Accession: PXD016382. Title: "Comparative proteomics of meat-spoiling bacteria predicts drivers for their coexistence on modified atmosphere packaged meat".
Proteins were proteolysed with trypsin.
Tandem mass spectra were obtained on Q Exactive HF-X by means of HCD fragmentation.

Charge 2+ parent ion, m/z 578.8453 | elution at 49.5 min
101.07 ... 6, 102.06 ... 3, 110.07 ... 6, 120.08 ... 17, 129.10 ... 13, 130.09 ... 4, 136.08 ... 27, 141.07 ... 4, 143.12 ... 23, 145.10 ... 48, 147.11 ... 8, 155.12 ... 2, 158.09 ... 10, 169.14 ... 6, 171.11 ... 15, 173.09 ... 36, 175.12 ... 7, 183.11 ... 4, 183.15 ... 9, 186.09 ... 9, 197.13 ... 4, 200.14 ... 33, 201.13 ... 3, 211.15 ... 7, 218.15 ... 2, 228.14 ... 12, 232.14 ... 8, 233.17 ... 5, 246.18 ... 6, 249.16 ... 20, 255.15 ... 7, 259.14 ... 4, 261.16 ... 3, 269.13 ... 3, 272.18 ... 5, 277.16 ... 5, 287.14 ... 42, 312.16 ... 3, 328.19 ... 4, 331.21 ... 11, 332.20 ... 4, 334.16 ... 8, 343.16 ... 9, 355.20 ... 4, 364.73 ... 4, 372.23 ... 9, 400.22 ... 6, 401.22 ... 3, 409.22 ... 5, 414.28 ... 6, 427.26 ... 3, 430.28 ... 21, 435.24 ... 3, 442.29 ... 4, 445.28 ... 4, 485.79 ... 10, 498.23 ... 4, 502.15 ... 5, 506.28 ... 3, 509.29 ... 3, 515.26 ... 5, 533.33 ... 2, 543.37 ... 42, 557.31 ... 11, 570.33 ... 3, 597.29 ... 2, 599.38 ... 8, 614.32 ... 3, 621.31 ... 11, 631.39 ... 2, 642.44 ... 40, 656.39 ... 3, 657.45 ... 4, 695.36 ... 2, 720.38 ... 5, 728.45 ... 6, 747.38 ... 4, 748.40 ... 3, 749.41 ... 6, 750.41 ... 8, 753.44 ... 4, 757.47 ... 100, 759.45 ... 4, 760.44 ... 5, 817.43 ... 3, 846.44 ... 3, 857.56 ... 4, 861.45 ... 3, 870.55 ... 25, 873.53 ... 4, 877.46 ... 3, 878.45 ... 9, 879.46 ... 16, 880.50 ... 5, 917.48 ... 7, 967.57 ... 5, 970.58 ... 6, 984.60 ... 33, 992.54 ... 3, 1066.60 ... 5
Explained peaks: 232.14 (y2 +RG) | 331.21 (y3 +V) | 430.28 (y4 +V) | 543.37 (y5 +L) | 642.44 (y6 +V) | 757.47 (y7 +D) | 870.55 (y8 +I) | 984.60 (y9 +N) | 173.09 (b2 +TA) | 287.14 (b3 +N) | 400.22 (b4 +I) | 515.26 (b5 +D) | 614.32 (b6 +V) | 967.57 (y9-NH3) | 269.13 (b3-H2O) | 498.23 (b5-NH3) | 597.29 (b6-NH3) | 145.10 (a2) | 259.14 (a3) | 372.23 (a4) | 570.33 (p-NH3++) | 158.09 (int(AN-CO)) | 186.09 (int(AN)) | 200.14 (int(NI-CO)) | 228.14 (int(NI)) | 328.19 (int(IDV)) | 343.16 (int(NID)) | 427.26 (int(DVLV))
Peptide matches:
#1 TANIDVLVVRG (99%)
Calculated monoisotopic mass: 1155.6612 Da
Precursor mass error: +12.8 ppm
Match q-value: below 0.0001
Protein match: Universal stress protein (KII88_08655, A0AB35G1F1)
Protein positions: 137-147
Protein's organism: Leuconostoc gelidum
Precursor neutral mass: 1155.676 Da
Order not shown by the fragments: T1-A2, R10-G11
Further peaks fit a co-eluting peptide: AVFGLKDDAPVDALM[Oxidation]R [z=3] - 171.11 (b2) | 175.12 (y1) | 435.24 (y3) | 506.28 (y4) | 621.31 (y5) | 720.38 (y6) | 817.43 (y7) | 846.44 (b8) | 917.48 (b9)